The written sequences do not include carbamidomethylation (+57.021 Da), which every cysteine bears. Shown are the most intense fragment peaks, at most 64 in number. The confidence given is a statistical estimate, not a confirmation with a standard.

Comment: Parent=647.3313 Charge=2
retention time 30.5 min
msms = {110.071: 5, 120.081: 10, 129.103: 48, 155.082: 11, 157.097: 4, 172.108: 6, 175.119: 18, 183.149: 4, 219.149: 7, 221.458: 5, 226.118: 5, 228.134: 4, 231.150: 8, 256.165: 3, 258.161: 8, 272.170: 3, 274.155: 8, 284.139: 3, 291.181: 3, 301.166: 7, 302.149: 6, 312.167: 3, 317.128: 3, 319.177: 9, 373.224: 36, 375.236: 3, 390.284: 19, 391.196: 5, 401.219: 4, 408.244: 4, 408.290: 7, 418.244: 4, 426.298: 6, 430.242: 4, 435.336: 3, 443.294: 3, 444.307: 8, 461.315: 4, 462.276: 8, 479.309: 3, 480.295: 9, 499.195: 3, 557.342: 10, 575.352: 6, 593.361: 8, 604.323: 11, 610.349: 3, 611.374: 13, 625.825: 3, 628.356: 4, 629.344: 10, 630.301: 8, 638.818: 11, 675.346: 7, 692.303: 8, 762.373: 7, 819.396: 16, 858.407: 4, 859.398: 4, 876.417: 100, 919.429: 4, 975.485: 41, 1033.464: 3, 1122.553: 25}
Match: (carb)-KFVGGSGQVSER
Reliability: almost certain, 99%
PTMs: carbamylation on the N-terminus | Elemental formula: C54H88N18O19 | Theoretical neutral mass: 1292.6473 Da | Explained intensity: 55% | Neutral mass: 1292.648 Da
Fragment ions: y1 = 175.119; y3 = 391.196; y6 = 675.346; y7 = 762.373; y8 = 819.396; y9 = 876.417; y10 = 975.485; y11 = 1122.553; b1 = 172.108; b2 = 319.177; b3 = 418.244; y9-H2O = 858.407; y9-NH3 = 859.398; b2-H2O = 301.166; b2-NH3 = 302.149; b3-NH3 = 401.219; a2 = 291.181; parent-NH3(2+) = 638.818; int(VG-CO) = 129.103; int(VG) = 157.097; int(QV) = 228.134; imm(F) = 120.081

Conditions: Species of origin: Homo sapiens. Sample conditions: material: liver tissue; method: LC-MS/MS, Q Exactive HF. Cleaved with trypsin. Ion dissociation was performed by HCD.